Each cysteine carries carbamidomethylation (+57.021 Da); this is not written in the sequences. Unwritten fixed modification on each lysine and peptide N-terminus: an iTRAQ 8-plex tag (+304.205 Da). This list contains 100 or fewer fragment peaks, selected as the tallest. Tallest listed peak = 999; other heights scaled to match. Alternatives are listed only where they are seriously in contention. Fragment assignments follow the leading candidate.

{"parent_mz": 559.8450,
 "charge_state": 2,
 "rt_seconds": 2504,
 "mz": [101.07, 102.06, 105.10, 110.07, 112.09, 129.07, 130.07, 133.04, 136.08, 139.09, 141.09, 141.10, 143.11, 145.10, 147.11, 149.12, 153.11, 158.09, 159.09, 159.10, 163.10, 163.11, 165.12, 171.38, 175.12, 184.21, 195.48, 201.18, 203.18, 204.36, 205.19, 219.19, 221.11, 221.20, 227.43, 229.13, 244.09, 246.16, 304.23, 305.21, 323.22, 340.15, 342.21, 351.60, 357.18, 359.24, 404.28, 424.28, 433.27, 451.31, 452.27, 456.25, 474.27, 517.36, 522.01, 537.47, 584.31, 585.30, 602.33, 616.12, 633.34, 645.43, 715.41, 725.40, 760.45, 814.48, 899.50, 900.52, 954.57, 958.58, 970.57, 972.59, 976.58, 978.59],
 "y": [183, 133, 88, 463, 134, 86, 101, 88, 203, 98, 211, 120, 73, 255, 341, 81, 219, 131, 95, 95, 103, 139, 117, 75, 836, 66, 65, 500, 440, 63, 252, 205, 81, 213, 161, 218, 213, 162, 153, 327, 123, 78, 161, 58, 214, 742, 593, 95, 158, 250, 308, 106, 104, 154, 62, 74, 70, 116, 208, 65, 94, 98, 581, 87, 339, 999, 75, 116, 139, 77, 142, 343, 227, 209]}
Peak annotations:
101.07 imm(Q)
112.09 imm(R-NH3)
158.09 y1-NH3
175.12 y1
229.13 y2-NH3
246.16 y2
342.21 y3-NH3
357.18 internal LQD
359.24 y3
404.28 b1
456.25 y4-H2O
474.27 y4
517.36 b2
584.31 y5-H2O
585.30 y5-NH3
602.33 y5
645.43 b3
715.41 y6
760.45 b4
Putative peptide: VLQDLAR
Confidence: 0.99
Elemental formula: C42[13C]7H87N14[15N]O14
Theoretical neutral mass: 1117.6762 Da
Precursor mass error: -0.7 ppm
Explained intensity: 35%
Bonds covered: 6 of 6
Order not shown by the fragments: none

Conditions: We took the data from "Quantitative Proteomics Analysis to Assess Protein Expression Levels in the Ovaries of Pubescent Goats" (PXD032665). This one is from Capra hircus. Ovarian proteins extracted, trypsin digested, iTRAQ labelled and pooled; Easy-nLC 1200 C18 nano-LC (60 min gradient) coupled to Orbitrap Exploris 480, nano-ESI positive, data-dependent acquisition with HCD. Recorded for this sample: strain: Anhui white goat; material: ovary; itraq mix: prepubertal and pubertal ovaries. Enzyme used for proteolysis: trypsin.